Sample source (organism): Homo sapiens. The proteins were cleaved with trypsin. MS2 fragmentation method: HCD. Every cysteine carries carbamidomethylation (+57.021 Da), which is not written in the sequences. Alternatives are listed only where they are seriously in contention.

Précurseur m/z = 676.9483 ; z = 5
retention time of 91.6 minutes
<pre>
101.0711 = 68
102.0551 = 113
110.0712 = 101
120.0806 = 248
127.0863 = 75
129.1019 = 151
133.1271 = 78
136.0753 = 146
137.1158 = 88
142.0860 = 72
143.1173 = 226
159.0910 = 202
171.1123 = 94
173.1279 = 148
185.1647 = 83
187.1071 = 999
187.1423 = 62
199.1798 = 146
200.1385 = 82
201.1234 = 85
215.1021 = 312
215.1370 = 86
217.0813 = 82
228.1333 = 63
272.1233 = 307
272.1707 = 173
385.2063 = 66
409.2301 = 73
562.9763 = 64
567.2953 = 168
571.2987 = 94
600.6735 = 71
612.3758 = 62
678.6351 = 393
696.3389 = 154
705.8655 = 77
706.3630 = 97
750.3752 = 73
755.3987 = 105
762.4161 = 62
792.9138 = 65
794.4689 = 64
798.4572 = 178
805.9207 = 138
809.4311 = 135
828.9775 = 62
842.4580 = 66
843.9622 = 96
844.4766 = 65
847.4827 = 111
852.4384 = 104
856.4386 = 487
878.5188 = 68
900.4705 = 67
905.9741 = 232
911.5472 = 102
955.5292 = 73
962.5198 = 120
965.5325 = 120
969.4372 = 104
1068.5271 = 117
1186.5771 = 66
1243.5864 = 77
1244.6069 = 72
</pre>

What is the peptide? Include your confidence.
DVGIWLKGEDQSELVTTVDKVVCLESAHPR, very strong

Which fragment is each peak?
[(101.07, "imm Q"), (102.06, "imm E"), (110.07, "imm H"), (143.12, "GI-28 internal"), (159.09, "imm W"), (171.11, "GI internal"), (173.13, "VT-28 internal"), (187.11, "a2"), (201.12, "VT internal"), (215.10, "b2"), (217.08, "SE internal"), (272.12, "b3"), (272.17, "y2"), (385.21, "b4"), (409.23, "y3"), (567.30, "y5"), (571.30, "b5"), (696.34, "y6"), (705.87, "y12(2+)"), (706.36, "y12(2+) isotope"), (755.40, "y13(2+)"), (794.47, "b7-18"), (805.92, "y14(2+)"), (809.43, "y7"), (856.44, "y15(2+)"), (905.97, "y16(2+)"), (962.52, "y17(2+)"), (1068.53, "y9")]